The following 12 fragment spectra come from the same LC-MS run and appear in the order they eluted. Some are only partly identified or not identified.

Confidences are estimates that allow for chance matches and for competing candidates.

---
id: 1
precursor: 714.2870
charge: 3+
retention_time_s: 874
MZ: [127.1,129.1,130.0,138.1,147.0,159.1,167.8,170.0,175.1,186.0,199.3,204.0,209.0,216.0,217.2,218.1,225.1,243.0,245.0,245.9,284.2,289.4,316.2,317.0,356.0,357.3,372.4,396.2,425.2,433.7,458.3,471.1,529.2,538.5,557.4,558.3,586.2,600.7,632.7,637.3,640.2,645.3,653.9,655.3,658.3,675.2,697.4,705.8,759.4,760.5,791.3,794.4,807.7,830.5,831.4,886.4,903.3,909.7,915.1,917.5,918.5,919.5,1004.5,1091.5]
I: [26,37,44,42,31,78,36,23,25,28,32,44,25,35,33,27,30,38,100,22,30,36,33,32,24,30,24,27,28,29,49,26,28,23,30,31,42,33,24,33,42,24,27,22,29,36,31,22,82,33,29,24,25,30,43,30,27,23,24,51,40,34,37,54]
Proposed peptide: WEDEDEDESSSASDVSSHK at M+2
Probability correct: 99%
Calculated monoisotopic mass: 2137.8196 Da | Intensity explained: 30% | Backbone bonds with an ion: 11 of 18 | Observed mass: 2139.839 Da (M+2 peak)
Assigned peaks: y1-H2O = 129.1; y1 = 147.0; imm. W = 159.1; y2 = 284.2; b2 = 316.2; y4 = 458.3; y5 = 557.4; b11++ or y6-NH3 = 655.3; b5 = 675.2; y7 = 759.4; y7 M+1 = 760.5; y8 = 830.5; y17-H2O++ = 903.3; y9 = 917.5; y10 = 1004.5; y11 = 1091.5

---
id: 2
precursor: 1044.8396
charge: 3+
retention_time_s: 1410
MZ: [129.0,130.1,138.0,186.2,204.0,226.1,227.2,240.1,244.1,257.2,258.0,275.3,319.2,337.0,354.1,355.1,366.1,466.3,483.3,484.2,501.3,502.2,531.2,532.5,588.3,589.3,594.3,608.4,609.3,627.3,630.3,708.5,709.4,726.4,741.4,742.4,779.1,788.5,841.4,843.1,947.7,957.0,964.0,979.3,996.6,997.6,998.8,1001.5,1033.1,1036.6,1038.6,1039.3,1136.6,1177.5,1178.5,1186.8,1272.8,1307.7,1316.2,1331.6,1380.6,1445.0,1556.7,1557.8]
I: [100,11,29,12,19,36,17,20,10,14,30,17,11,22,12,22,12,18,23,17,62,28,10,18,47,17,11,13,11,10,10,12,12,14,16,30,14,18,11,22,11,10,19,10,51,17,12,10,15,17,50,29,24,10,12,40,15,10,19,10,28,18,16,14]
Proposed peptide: ENKEEETSIDAAEKPKEVTDVAESPEQK at M+2
Probability correct: 98%
Calculated monoisotopic mass: 3129.4837 Da | Intensity explained: 49% | Backbone bonds with an ion: 11 of 27 | Observed mass: 3131.497 Da (M+2 peak)
Assigned peaks: y1-H2O = 129.0; b2-H2O = 226.1; b2 = 244.1; y2-H2O = 257.2; y2 = 275.3; b3-H2O = 354.1; b3-NH3 = 355.1; b4-H2O or y4-H2O = 483.3; y4 or b4 = 501.3; y5 = 588.3; y5 M+1 = 589.3; b5 = 630.3; b6-H2O = 741.4; b6-NH3 = 742.4; y14++ or b14-H2O++ = 779.1; y7 = 788.5; y15++ = 843.1; y27+++ = 1001.5; prec-H2O+++ = 1038.6; y22++ = 1186.8; y12 = 1331.6; y25++ = 1380.6; y14 = 1556.7; y14 M+1 = 1557.8

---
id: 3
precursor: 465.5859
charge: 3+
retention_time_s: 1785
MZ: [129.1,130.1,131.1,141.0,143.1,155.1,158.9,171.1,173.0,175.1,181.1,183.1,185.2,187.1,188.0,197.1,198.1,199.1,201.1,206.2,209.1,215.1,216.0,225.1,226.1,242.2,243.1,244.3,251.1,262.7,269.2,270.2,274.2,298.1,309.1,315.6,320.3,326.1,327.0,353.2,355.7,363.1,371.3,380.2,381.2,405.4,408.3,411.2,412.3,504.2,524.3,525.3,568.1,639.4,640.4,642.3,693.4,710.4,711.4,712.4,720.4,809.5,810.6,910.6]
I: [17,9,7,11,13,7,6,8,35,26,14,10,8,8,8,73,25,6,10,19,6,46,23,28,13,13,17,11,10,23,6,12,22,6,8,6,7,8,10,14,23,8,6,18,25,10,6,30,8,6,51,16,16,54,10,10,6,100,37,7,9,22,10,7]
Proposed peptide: ELQNTVAN(+0.98)LHVR
Probability correct: 99%
Calculated monoisotopic mass: 1393.7314 Da | Mass error: +3.2 ppm | Intensity explained: 53% | Backbone bonds with an ion: 10 of 11 | Observed mass: 1393.736 Da
Assigned peaks: y1 = 175.1; y3++ = 206.2; a2 = 215.1; b2-H2O = 225.1; b2 = 243.1; y4++ = 262.7; y2 = 274.2; y5++ = 320.3; b3-H2O = 353.2; y6++ = 355.7; b3 = 371.3; y7++ = 405.4; y3 = 411.2; y3 M+1 = 412.3; y4 = 524.3; y4 M+1 = 525.3; y5 = 639.4; y5 M+1 = 640.4; y6-NH3 = 693.4; y6 = 710.4; y6 M+1 = 711.4; y7 = 809.5; y7 M+1 = 810.6; y8 = 910.6

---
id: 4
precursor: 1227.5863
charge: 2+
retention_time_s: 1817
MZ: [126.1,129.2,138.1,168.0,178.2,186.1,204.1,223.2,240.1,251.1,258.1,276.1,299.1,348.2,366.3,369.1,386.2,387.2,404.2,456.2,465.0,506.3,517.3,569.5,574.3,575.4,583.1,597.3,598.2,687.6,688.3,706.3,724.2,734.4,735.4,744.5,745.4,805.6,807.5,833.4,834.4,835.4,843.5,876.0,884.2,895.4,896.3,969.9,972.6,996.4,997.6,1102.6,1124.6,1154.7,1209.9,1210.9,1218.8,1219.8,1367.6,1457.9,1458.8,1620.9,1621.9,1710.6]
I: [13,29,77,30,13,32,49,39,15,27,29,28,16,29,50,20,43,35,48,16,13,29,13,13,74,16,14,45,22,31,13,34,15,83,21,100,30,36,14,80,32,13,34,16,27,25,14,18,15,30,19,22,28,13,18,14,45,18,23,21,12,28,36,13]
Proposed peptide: HIDC(+57.02)AHVYQNENEVGLGLQEK at M+1
Probability correct: 95%
Calculated monoisotopic mass: 2452.1441 Da | Intensity explained: 61% | Backbone bonds with an ion: 16 of 20 | Observed mass: 2453.158 Da (M+1 peak)
Assigned peaks: y1-H2O = 129.2; a2 = 223.2; b2 = 251.1; y2-H2O = 258.1; y2 = 276.1; b3-H2O = 348.2; b3 = 366.3; y3-H2O = 386.2; y3 = 404.2; y4 = 517.3; y5 = 574.3; y5 M+1 = 575.4; b5 = 597.3; b5 M+1 = 598.2; y6 = 687.6; a6 = 706.3; b6 = 734.4; b6 M+1 = 735.4; y7 = 744.5; y7 M+1 = 745.4; b7 = 833.4; b7 M+1 = 834.4; y8 = 843.5; b15++ = 884.2; y9 = 972.6; b8 = 996.4; b8 M+1 = 997.6; b9 = 1124.6; b11 = 1367.6; y13 = 1457.9; y13 M+1 = 1458.8; y14 = 1620.9

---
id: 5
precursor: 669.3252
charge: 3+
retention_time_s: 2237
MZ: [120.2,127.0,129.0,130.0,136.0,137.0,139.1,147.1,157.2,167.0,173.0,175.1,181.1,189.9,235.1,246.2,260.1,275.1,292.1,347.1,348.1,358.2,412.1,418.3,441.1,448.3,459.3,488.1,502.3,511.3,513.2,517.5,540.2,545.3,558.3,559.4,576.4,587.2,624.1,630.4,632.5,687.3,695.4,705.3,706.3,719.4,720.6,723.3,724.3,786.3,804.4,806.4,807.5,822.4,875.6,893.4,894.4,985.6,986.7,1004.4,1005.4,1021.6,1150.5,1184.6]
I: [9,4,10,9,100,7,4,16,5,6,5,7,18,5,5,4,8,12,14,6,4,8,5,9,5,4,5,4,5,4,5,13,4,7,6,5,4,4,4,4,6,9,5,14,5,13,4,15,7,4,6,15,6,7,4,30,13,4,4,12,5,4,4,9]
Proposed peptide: VC(+57.02)GGTTFVYQSSSN(+0.98)VATVK
Probability correct: 98%
Calculated monoisotopic mass: 2004.9463 Da | Mass error: +3.7 ppm | Intensity explained: 59% | Backbone bonds with an ion: 13 of 18 | Observed mass: 2004.954 Da
Assigned peaks: imm. F = 120.2; imm. Y = 136.0; y1 = 147.1; y2 = 246.2; b2 = 260.1; y3 = 347.1; y4 = 418.3; y10-H2O++ = 502.3; y10++ = 511.3; y5 = 517.5; b6-H2O = 558.3; b6 = 576.4; b7-H2O = 705.3; b7-H2O M+1 = 706.3; y7 = 719.4; y7 M+1 = 720.6; b7 = 723.3; b7 M+1 = 724.3; b8-H2O = 804.4; y8 = 806.4; y8 M+1 = 807.5; b8 = 822.4; y9 = 893.4; y9 M+1 = 894.4; b9 = 985.6; y10 = 1021.6; y11 = 1184.6

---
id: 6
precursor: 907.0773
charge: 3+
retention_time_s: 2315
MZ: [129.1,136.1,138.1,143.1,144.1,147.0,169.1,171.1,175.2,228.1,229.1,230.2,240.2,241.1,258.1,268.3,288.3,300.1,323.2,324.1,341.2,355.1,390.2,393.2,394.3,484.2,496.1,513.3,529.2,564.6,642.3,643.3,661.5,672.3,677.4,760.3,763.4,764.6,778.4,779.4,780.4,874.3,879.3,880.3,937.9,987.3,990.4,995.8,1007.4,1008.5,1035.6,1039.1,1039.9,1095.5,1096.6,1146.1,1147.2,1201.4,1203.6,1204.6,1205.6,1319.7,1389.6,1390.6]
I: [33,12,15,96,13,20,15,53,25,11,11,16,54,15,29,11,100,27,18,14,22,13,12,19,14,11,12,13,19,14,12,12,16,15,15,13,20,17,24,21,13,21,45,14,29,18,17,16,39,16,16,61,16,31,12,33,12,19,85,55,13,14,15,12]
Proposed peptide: GLEQTLSDSTC(+57.02)HADPVQTTC(+57.02)NDIR at M+1
Probability correct: 99%
Calculated monoisotopic mass: 2717.2021 Da | Intensity explained: 56% | Backbone bonds with an ion: 15 of 23 | Observed mass: 2718.210 Da (M+1 peak)
Assigned peaks: a2 = 143.1; b2 = 171.1; y1 = 175.2; y2 = 288.3; b3 = 300.1; b5 = 529.2; b6 = 642.3; y5 = 677.4; y6-H2O = 760.3; y6 = 778.4; y7 = 879.3; y7 M+1 = 880.3; y16++ = 937.9; y8-NH3 = 990.4; y17++ = 995.8; y8 = 1007.4; y8 M+1 = 1008.5; y18++ = 1039.1; y19++ = 1095.5; y20++ = 1146.1; y10 = 1203.6; y10 M+1 = 1204.6; y12 = 1389.6; y12 M+1 = 1390.6

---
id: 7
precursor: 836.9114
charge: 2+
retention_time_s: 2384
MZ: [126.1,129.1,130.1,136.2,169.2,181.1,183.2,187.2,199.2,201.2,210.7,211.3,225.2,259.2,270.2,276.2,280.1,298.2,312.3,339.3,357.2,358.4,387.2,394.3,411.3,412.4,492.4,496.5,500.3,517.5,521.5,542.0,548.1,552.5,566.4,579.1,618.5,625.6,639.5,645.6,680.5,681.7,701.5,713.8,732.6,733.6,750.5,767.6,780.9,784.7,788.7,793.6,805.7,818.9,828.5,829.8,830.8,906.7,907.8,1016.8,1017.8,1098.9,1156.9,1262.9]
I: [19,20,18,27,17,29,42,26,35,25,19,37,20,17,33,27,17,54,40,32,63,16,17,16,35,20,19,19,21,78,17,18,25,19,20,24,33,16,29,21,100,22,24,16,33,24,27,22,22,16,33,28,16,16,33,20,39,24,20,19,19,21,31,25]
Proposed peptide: LPTVNNQLIYC(+57.02)HSN
Probability correct: 99%
Calculated monoisotopic mass: 1671.8039 Da | Mass error: +2.6 ppm | Intensity explained: 37% | Backbone bonds with an ion: 9 of 13 | Observed mass: 1671.808 Da | Peptide ends: one end was not made by the enzyme
Assigned peaks: imm. Y = 136.2; a2 = 183.2; b2 = 211.3; b3 = 312.3; y3 = 357.2; y3 M+1 = 358.4; b4 = 411.3; y4-NH3 = 500.3; y4 = 517.5; b6 = 639.5; y5 = 680.5; b7-NH3 = 750.5; b7 = 767.6; y6 = 793.6; y7 = 906.7; b10 = 1156.9; y10 = 1262.9

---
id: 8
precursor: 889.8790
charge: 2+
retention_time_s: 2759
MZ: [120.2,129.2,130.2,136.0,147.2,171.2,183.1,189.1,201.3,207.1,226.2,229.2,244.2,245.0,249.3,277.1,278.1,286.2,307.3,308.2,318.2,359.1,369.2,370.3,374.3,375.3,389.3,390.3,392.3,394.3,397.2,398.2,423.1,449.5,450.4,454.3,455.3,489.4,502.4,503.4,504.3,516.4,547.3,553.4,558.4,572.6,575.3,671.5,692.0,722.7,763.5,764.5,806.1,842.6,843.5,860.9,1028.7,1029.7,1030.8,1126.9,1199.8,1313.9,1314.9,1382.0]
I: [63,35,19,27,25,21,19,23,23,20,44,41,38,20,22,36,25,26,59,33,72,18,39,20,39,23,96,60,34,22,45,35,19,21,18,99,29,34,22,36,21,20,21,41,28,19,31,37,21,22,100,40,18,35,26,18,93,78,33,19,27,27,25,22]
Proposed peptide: TSFEDGIGEC(+57.02)EVFC(+57.02)K at M+1
Probability correct: 99%
Calculated monoisotopic mass: 1776.7335 Da | Intensity explained: 33% | Backbone bonds with an ion: 8 of 14 | Observed mass: 1777.743 Da (M+1 peak)
Assigned peaks: imm. F = 120.2; y1-H2O = 129.2; y1 = 147.2; b2-H2O = 171.2; b2 = 189.1; y2 = 307.3; b3-H2O = 318.2; y3 = 454.3; y3 M+1 = 455.3; y4 = 553.4; y6 = 842.6; y8 = 1028.7; y8 M+1 = 1029.7; y11 = 1313.9; y11 M+1 = 1314.9

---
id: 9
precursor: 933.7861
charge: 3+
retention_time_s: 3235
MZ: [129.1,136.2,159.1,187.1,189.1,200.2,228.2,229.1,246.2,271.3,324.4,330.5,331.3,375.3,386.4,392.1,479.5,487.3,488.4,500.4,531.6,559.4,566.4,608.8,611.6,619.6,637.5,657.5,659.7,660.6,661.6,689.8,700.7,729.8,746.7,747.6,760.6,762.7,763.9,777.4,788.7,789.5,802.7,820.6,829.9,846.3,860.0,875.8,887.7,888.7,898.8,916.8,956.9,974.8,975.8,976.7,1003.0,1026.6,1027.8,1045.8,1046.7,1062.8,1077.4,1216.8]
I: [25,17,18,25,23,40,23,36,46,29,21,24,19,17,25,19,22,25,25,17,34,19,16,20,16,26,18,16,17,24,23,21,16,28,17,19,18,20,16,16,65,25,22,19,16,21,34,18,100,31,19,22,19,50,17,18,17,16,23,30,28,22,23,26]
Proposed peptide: RNPYEQVSAGNGGGSLSYSNLAATSANL at M+1
Probability correct: 85%
Alternatives: anything else (15%)
Calculated monoisotopic mass: 2797.3267 Da | Intensity explained: 32% | Backbone bonds with an ion: 11 of 27 | Observed mass: 2798.336 Da (M+1 peak)
Assigned peaks: y2 = 246.2; b2 = 271.3; b4 = 531.6; b12++ = 637.5; b5 = 660.6; y8 = 760.6; b6 = 788.7; b7 = 887.7; b7 M+1 = 888.7; b8 = 974.8; b8 M+1 = 975.8; b9-H2O = 1027.8; b9 = 1045.8; b11 = 1216.8

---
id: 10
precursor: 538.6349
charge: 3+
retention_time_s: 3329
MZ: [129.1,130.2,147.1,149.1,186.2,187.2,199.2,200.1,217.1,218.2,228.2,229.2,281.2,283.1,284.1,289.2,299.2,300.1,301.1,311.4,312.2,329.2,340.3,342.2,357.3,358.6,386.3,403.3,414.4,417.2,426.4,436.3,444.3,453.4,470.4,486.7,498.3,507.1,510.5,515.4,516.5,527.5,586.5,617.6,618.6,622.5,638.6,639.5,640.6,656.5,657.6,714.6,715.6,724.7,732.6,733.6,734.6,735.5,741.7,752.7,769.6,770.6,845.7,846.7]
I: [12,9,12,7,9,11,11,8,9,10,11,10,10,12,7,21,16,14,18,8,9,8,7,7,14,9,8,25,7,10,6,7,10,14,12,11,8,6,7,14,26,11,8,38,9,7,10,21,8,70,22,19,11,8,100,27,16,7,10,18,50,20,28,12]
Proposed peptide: KNNLGELIN(+0.98)TLNAAK
Probability correct: 98%
Calculated monoisotopic mass: 1612.8784 Da | Mass error: +2.7 ppm | Intensity explained: 57% | Backbone bonds with an ion: 12 of 14 | Observed mass: 1612.883 Da
Assigned peaks: y1 = 147.1; y2 = 218.2; y3 = 289.2; b3-NH3 = 340.3; b3 = 357.3; y4 = 403.3; b4-NH3 = 453.4; b4 = 470.4; b5-NH3 = 510.5; y5 = 516.5; b5 = 527.5; y6 = 617.6; y6 M+1 = 618.6; b6-NH3 = 639.5; b6-NH3 M+1 = 640.6; b6 = 656.5; b6 M+1 = 657.6; y7 = 732.6; y7 M+1 = 733.6; b7 = 769.6; b7 M+1 = 770.6; y8 = 845.7; y8 M+1 = 846.7

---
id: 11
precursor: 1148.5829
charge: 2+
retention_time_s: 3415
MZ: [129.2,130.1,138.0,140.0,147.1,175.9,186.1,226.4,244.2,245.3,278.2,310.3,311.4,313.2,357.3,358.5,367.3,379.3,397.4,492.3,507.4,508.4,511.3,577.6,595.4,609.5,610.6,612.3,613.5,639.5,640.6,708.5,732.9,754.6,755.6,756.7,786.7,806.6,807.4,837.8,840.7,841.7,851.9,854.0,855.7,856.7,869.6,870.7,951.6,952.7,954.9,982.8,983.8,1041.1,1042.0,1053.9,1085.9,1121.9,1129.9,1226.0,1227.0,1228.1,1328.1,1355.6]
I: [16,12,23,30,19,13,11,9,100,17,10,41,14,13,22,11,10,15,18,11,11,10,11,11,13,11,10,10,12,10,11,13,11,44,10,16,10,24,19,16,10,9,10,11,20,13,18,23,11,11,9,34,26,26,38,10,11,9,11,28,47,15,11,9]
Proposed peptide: QSPPDSLEDTPPATQNFIIPK at M+1
Probability correct: 75%
Alternatives: QSPPDSLEDTPPATQN(+0.98)FIIPK (15%)
The extra dalton could be deamidation or an isotope peak.
Observed mass: 2295.151 Da (M+1 peak)
Assigned peaks, assuming the first: y1-H2O = 129.2; y1 = 147.1; y2 = 244.2; b3 = 313.2; y3 = 357.3; b6-NH3 = 595.4; b6 = 612.3; y11++ = 613.5; b7-NH3 = 708.5; b9-H2O = 951.6; y11 = 1226.0

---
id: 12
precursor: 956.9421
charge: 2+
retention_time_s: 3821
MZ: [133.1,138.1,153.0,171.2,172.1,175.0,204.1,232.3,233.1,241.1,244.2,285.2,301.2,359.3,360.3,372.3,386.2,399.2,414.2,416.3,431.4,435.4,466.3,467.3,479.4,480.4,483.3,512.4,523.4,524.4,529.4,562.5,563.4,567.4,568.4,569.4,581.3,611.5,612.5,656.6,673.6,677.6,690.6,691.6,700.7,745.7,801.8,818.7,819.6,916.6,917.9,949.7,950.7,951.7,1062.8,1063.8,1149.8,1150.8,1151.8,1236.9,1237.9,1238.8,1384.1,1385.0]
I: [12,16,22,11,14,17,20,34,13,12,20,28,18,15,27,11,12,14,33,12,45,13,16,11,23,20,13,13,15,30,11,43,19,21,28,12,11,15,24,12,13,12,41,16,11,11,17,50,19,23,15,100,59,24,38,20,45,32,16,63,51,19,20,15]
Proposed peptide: LGNEDFSSIMQQMAQGR at M+1
Probability correct: 99%
Calculated monoisotopic mass: 1910.8615 Da | Intensity explained: 58% | Backbone bonds with an ion: 14 of 16 | Observed mass: 1911.870 Da (M+1 peak)
Assigned peaks: b2 = 171.2; y2 = 232.3; b3 = 285.2; y3 = 360.3; b4 = 414.2; y4 = 431.4; b5-NH3 = 512.4; b5 = 529.4; y5 = 562.5; y5 M+1 = 563.4; y6-NH3 = 673.6; y6 = 690.6; y6 M+1 = 691.6; b7-H2O = 745.7; y7 = 818.7; y7 M+1 = 819.6; y8 = 949.7; y8 M+1 = 950.7; y9 = 1062.8; y9 M+1 = 1063.8; y10 = 1149.8; y10 M+1 = 1150.8; y11 = 1236.9; y11 M+1 = 1237.9; y12 = 1384.1; y12 M+1 = 1385.0

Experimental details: The sample was sourced from Sus scrofa domesticus. Recorded for this sample: strain: Yorkshire; material: seminal plasma extracellular vesicles; extract: ultracentrifugation-isolated vesicles, urea lysis, FASP trypsin digest. The sample was digested using trypsin. Spectra were recorded on Orbitrap Fusion using HCD fragmentation. Expect fragment mass errors of up to 0.5 m/z.